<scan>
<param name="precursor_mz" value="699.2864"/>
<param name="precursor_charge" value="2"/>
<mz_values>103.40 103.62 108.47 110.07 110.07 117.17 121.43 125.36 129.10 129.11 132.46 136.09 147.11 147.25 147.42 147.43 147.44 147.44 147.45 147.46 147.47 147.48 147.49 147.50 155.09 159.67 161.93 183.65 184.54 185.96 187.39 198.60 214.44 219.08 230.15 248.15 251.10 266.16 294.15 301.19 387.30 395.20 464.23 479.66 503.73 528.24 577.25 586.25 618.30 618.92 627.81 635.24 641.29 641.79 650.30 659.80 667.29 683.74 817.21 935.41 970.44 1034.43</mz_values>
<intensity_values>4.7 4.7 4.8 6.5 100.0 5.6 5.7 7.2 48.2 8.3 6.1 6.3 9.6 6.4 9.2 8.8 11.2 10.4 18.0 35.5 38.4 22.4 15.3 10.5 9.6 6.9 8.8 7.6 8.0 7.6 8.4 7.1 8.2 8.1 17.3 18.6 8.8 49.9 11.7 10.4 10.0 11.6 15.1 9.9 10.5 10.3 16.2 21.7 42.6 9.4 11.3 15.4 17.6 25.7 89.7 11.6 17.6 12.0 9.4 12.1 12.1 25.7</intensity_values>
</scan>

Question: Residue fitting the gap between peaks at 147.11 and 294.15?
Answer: The gap is 147.04, which matches methionine (M) with oxidation, residue mass 147.04.

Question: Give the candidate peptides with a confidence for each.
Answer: HKES[Phospho]GNHYAM[Oxidation]K (98%)

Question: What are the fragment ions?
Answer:
y1: 147.11
y2: 294.15
y4: 528.24
b2: 266.16
b3: 395.20
y1-H2O: 129.10
y2-CH4SO: 230.15
y3-CH4SO: 301.19
y9-H3PO4: 1034.43
b2-H2O: 248.15
b4-H3PO4: 464.23
b8-H3PO4: 935.41
b9-H3PO4^2+: 503.73
b10-H3PO4^2+: 577.25
precursor-H3PO4^2+: 650.30
precursor-CH4SO^2+: 667.29
imm(H): 110.07

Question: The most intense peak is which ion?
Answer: The annotation at m/z 110.07 is imm(H), which stands for the immonium ion of histidine.

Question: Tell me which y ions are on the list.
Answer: y1, y2 and y4.

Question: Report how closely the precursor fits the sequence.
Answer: The calculated value is m/z 699.2870, and the resulting error is -0.9 ppm.

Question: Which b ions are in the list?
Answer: b2 and b3.